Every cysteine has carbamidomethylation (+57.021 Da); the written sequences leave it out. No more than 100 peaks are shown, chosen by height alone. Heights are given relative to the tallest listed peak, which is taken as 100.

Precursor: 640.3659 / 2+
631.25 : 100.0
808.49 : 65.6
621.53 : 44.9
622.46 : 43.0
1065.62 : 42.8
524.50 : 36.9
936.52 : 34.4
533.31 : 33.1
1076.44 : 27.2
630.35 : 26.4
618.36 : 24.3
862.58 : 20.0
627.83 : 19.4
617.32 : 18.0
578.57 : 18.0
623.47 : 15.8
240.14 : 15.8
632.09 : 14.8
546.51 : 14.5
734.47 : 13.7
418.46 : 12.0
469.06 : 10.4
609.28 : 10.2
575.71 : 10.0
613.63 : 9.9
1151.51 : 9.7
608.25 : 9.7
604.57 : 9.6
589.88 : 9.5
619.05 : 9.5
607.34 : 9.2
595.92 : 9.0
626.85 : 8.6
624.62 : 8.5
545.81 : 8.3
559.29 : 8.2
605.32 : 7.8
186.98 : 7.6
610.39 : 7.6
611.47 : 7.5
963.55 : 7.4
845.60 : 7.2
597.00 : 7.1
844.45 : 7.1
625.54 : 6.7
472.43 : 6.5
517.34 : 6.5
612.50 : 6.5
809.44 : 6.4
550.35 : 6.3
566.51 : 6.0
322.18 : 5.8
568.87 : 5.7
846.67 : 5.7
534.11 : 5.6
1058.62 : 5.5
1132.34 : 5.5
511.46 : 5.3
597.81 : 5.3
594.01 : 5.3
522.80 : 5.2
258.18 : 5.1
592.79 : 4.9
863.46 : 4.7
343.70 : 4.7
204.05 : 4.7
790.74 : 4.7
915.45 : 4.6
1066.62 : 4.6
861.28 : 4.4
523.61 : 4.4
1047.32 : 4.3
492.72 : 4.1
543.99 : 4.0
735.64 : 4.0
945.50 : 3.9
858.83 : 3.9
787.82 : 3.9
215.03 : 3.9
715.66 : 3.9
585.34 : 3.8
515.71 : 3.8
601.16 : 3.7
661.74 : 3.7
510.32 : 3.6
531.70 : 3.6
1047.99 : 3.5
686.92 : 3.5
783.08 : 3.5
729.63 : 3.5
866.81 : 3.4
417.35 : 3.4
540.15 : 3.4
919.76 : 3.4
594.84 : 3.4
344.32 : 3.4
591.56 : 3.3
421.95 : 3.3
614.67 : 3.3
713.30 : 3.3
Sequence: TIEKYVQTIGK
P(correct): 99%
Other candidates: n/a
Elemental formula: C58H98N14O18
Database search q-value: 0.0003
Observed mass: 1278.717 Da
Ion assignments:
204.05 y2
215.03 b2
344.32 b3
418.46 y4
469.06 y8++
472.43 b4
524.50 y9-H2O++
533.31 y9++
546.51 y5
589.88 y10++
607.34 a5
617.32 b5-H2O
618.36 b5-NH3
631.25 parent-H2O++
734.47 b6
735.64 b6 iso1
808.49 y7
809.44 y7 iso1
844.45 b7-H2O
862.58 b7
863.46 b7 iso1
936.52 y8
945.50 b8-H2O
963.55 b8
1058.62 b9-H2O
1065.62 y9
1066.62 y9 iso1
1076.44 b9

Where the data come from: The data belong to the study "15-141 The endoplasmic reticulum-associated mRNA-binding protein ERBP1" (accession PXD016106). Species: Trypanosoma brucei. Conditions of this sample: material: bloodstream-form cells, affinity-purified protein complexes; extract: tandem affinity purification eluate. Protease used: trypsin. Acquired on LTQ Orbitrap with CID. MS2 resolution: low (0.5 m/z tolerance).